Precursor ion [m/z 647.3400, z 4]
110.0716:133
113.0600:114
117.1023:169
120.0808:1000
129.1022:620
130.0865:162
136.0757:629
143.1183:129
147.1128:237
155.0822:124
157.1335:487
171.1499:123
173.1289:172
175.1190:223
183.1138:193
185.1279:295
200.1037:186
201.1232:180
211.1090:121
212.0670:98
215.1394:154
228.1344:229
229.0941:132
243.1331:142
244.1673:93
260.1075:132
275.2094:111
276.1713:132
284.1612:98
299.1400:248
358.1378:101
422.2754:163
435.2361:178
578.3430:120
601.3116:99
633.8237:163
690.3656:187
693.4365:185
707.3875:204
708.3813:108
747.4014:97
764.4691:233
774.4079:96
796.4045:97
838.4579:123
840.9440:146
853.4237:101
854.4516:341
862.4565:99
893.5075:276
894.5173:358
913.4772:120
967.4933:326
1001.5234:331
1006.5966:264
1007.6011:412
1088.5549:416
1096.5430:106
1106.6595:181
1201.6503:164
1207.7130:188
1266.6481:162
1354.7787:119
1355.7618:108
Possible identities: {"LAQAGNEKLELAM[Oxidation]LSFFEQFRK": "probable, 90%"}
PTMs: oxidation on M13
Molecular formula: C117H184N30O34S
Calculated mass: 2585.3312 Da
Share of listed intensity explained: 35%
Backbone bonds with an ion: 8 of 21
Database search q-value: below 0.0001
Order taken from the database: L1-A2, Q3-M13, Q19-R21
Peak labels:
110.0716:133 <?>
113.0600:114 <?>
117.1023:169 <?>
120.0808:1000 <imm. F>
129.1022:620 <y1-18>
130.0865:162 <y1-17>
136.0757:629 <?>
143.1183:129 <?>
147.1128:237 <y1>
155.0822:124 <?>
157.1335:487 <a2>
171.1499:123 <?>
173.1289:172 <?>
175.1190:223 <?>
183.1138:193 <?>
185.1279:295 <b2>
200.1037:186 <?>
201.1232:180 <?>
211.1090:121 <?>
212.0670:98 <?>
215.1394:154 <?>
228.1344:229 <?>
229.0941:132 <?>
243.1331:142 <?>
244.1673:93 <?>
260.1075:132 <?>
275.2094:111 <?>
276.1713:132 <?>
284.1612:98 <?>
299.1400:248 <?>
358.1378:101 <?>
422.2754:163 <?>
435.2361:178 <?>
578.3430:120 <y4>
601.3116:99 <y20(4+)>
633.8237:163 <?>
690.3656:187 <y5-17>
693.4365:185 <?>
707.3875:204 <y5>
708.3813:108 <?>
747.4014:97 <?>
764.4691:233 <?>
774.4079:96 <?>
796.4045:97 <?>
838.4579:123 <?>
840.9440:146 <?>
853.4237:101 <?>
854.4516:341 <y6>
862.4565:99 <?>
893.5075:276 <?>
894.5173:358 <?>
913.4772:120 <?>
967.4933:326 <?>
1001.5234:331 <y7>
1006.5966:264 <?>
1007.6011:412 <?>
1088.5549:416 <y8>
1096.5430:106 <?>
1106.6595:181 <?>
1201.6503:164 <y9>
1207.7130:188 <?>
1266.6481:162 <?>
1354.7787:119 <?>
1355.7618:108 <?>

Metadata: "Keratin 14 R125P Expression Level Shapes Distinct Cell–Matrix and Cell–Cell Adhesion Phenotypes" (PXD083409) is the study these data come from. Derived from Homo sapiens. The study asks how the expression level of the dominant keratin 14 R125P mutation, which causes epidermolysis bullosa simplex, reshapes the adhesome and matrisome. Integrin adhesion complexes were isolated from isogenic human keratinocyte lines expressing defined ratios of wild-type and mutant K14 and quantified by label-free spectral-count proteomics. Protein cleavage by trypsin. The experiment used Q Exactive HF as its mass spectrometer.